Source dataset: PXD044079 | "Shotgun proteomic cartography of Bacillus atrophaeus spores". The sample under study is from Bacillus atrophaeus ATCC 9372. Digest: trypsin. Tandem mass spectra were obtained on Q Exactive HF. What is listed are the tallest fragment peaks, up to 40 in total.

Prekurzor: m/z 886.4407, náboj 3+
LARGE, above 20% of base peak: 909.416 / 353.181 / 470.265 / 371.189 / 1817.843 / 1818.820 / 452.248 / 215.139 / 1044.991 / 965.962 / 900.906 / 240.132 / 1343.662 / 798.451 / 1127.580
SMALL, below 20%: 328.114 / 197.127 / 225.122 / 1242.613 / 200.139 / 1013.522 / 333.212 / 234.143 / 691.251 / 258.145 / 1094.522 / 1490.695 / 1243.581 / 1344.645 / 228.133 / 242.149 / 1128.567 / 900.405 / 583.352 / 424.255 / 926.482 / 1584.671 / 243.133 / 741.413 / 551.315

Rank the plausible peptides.
EIQVVSALPDDFTDNSQGSAIHVSK
Probability: 0.99

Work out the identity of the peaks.
| m/z | ion |
|---|---|
| 234.143 | y2 |
| 333.212 | y3 |
| 583.352 | y5 |
| 741.413 | y7 |
| 798.451 | y8 |
| 1013.522 | y10 |
| 1127.580 | y11 |
| 1242.613 | y12 |
| 1343.662 | y13 |
| 1490.695 | y14 |
| 1817.843 | y17 |
| 909.416 | y17(2+) |
| 965.962 | y18(2+) |
| 1044.991 | y20(2+) |
| 1094.522 | y21(2+) |
| 243.133 | b2 |
| 371.189 | b3 |
| 470.265 | b4 |
| 900.405 | y17-H2O(2+) |
| 900.906 | y17-NH3(2+) |
| 225.122 | b2-H2O |
| 353.181 | b3-H2O |
| 452.248 | b4-H2O |
| 551.315 | b5-H2O |
| 215.139 | a2 |
| 200.139 | internal QV-CO |
| 228.133 | internal QV |
| 240.132 | internal VSA-H2O |
| 242.149 | internal IQ |
| 258.145 | internal VSA |
| 328.114 | internal PDD |
| 691.251 | internal PDDFTD |

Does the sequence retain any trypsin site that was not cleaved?
None were missed.